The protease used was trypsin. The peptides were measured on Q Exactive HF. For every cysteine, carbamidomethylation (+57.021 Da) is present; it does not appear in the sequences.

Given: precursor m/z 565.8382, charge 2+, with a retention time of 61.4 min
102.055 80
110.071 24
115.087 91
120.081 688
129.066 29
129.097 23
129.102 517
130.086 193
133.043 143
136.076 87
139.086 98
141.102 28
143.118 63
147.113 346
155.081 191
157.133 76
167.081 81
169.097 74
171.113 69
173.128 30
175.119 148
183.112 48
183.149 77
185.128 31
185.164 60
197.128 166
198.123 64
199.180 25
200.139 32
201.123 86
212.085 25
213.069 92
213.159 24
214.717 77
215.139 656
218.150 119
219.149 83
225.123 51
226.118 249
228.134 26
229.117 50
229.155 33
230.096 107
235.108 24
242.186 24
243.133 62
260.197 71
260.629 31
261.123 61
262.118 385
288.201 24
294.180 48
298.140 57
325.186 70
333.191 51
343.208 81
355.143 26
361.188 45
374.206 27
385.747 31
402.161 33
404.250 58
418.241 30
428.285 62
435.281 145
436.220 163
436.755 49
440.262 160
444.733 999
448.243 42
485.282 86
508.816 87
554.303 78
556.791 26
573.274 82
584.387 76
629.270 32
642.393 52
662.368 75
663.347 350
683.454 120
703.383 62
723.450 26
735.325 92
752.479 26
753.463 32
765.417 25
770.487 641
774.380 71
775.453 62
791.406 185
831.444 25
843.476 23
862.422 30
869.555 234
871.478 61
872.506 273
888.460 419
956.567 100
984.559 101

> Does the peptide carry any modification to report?
No modifications to list.

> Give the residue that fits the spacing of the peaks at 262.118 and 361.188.
The residue mass of valine (V) is 99.068, which matches the gap of 99.070.

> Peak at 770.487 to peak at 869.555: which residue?
The gap equals 99.068 and corresponds to valine (V), which has a residue mass of 99.068.

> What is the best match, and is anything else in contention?
1. GGFVSVRPAIK, probability 0.99

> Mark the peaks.
120.081: imm F
770.487: y7
129.102: y1-H2O
262.118: b3
147.113: y1
869.555: y8
130.086: y1-NH3
440.262: int(SVRP)
435.281: y8²⁺
683.454: y6
984.559: b10
956.567: a10
508.816: y9²⁺
343.208: int(SVR)
584.387: y5
260.197: y2
428.285: y4
703.383: b7
871.478: b9
333.191: a4
361.188: b4
753.463: y7-NH3
385.747: y7²⁺
752.479: y7-H2O
242.186: y2-H2O